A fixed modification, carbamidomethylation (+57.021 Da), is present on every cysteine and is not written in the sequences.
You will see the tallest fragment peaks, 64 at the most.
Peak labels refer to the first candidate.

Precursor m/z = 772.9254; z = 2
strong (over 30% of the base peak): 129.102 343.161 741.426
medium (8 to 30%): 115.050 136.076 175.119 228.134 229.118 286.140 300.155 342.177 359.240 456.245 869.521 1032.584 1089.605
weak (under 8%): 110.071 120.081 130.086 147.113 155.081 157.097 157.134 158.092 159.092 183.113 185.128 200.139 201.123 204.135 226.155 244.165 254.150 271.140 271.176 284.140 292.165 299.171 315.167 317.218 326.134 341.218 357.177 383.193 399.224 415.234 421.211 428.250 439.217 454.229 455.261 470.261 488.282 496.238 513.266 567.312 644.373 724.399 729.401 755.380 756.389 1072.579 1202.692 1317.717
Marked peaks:
175.119  y1
359.240  y3
488.282  y4
644.373  y6
741.426  y7
869.521  y8
1032.584  y9
1089.605  y10
1202.692  y11
1317.717  y12
115.050  b1
228.134  b2
343.161  b3
456.245  b4
513.266  b5
158.092  y1-NH3
271.176  y2-NH3
724.399  y7-NH3
1072.579  y10-NH3
200.139  a2
315.167  a3
428.250  a4
129.102  GV-CO internal
155.081  PG internal
157.097  GV internal
157.134  AI-CO internal
185.128  AI internal
201.123  LD-CO internal
226.155  KP internal
229.118  LD internal
254.150  PGV internal
286.140  DLG internal
292.165  YK internal
300.155  VEA internal
357.177  GVEA internal
383.193  PGVE internal
399.224  LDLG internal
454.229  PGVEA internal
567.312  PGVEAI internal
136.076  Imm-Y
Candidates, best first: {"[Carbamyl]-ALDLGYKPGVEAIR": "99%"}
Chemical formula: C69H113N19O21
Theoretical neutral mass: 1543.8358 Da
Precursor mass error: +0.3 ppm
Bonds covered: 11 of 13
Organism: Homo sapiens

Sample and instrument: Sample from Homo sapiens. Recorded for this sample: clinical group: histologically normal; time: adult; material: monocytes; extract: basic reversed-phase peptide fractionation; method: basic reversed-phase fractionation, LTQ Orbitrap Velos; fraction: 12. Fragmentation type: HCD.